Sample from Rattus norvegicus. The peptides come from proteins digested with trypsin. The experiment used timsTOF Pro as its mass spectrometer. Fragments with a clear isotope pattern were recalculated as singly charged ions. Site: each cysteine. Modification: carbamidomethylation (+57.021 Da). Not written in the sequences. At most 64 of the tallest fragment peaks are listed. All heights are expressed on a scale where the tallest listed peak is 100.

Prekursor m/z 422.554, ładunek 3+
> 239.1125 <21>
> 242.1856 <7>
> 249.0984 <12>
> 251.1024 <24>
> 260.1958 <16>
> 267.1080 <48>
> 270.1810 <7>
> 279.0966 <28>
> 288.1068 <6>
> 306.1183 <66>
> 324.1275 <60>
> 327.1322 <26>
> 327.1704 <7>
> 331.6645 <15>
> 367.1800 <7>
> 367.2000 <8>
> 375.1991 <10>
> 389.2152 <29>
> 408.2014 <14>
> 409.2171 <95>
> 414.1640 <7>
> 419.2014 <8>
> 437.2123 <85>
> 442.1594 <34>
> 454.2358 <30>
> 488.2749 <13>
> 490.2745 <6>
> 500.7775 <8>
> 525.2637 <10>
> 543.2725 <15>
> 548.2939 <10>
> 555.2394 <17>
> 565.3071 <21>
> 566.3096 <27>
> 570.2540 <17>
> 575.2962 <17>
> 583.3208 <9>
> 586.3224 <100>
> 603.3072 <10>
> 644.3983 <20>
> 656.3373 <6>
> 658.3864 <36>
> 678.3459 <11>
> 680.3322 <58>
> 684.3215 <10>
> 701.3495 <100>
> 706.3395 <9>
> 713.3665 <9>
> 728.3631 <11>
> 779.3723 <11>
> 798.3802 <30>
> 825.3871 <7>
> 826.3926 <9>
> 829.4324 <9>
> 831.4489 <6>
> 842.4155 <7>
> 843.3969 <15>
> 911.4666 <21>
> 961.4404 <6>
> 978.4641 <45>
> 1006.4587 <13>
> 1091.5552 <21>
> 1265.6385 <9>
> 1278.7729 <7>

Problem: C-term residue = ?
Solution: Lysine, K.

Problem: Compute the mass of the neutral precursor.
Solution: Evaluating 3 × (m/z − 1.00728) gives 1264.640 Da.

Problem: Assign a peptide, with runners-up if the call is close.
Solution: HEGLKN(deam)YYLK [firm, 99%]

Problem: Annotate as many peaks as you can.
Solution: a2 (239.1125), y2-H2O (242.1856), b2-H2O (249.0984), internal-N(deam)Y-CO (251.1024), y2 (260.1958), b2 (267.1080), internal-N(deam)Y (279.0966), b3-H2O (306.1183), b3 (324.1275), internal-YY (327.1322), b6-H2O²⁺ (331.6645), a4 (409.2171), b4-H2O (419.2014), b4 (437.2123), internal-N(deam)YY (442.1594), internal-N(deam)YYL (555.2394), b5 (565.3071), internal-KN(deam)YY (570.2540), y4 (586.3224), b6 (680.3322), y5-NH3 (684.3215), y5 (701.3495), b7-H2O (825.3871), b7 (843.3969), a8 (978.4641), b8 (1006.4587)

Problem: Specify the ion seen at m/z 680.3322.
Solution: Assignment for m/z 680.3322: b6, i.e. the first 6 residues (HEGLKN), charge 1+.

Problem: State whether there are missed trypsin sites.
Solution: Yes, 1: after K5.

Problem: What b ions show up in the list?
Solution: b2, b3, b4, b5, b6, b7 and b8.

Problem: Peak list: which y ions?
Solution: y2, y4 and y5.